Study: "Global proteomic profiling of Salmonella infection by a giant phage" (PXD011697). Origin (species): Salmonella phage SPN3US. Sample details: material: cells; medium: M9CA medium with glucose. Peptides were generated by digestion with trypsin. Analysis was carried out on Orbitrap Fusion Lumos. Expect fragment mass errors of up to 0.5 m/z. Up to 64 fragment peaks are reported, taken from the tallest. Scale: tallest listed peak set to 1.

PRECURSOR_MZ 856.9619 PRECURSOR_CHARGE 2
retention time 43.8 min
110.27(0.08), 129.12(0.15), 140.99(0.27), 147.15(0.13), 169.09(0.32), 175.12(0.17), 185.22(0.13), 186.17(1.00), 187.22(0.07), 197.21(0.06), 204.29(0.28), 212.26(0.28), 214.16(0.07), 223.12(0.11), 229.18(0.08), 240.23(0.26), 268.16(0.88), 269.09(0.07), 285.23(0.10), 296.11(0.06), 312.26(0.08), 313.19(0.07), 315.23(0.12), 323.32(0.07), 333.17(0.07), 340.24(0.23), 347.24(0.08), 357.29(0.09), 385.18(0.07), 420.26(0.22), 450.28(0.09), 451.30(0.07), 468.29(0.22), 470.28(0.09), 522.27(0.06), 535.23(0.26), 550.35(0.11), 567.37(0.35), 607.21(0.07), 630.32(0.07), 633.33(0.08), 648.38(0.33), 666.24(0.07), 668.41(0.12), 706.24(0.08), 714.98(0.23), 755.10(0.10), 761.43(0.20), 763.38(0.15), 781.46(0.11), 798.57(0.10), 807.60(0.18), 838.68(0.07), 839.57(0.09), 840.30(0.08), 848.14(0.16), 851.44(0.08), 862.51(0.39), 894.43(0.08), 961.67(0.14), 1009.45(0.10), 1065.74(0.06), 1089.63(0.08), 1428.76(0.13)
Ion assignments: 147.15 is y1 +K; 204.29 is y2 +G; 333.17 is y3 +E; 420.26 is y4 +S; 535.23 is y5 +D; 648.38 is y6 +I; 761.43 is y7 +I; 862.51 is y8 +T; 961.67 is y9 +V; 1089.63 is y10 +Q; 666.24 is y12++ +NQ; 1428.76 is y13 +P; 714.98 is y13++; 807.60 is y14++ +K[+57.0215]; 285.23 is b2 +VK[+57.0215]; 851.44 is b7; 1065.74 is b9 +TI; 129.12 is y1-H2O; 186.17 is y2-H2O; 315.23 is y3-H2O; 630.32 is y6-H2O; 798.57 is y14-H2O++; 268.16 is b2-NH3; 468.29 is a4; 848.14 is precursor-H2O++
Assignment: VK[+57.0215]PNQQVTIIDSEGK
Assignment confidence: probable
Modifications: carbamidomethylation on K2
Elemental formula: C73H125N21O26
Theoretical neutral mass: 1711.9105 Da
Mass error: -0.7 ppm
Bonds covered: 13 of 14
Order not shown by the fragments: N4-Q5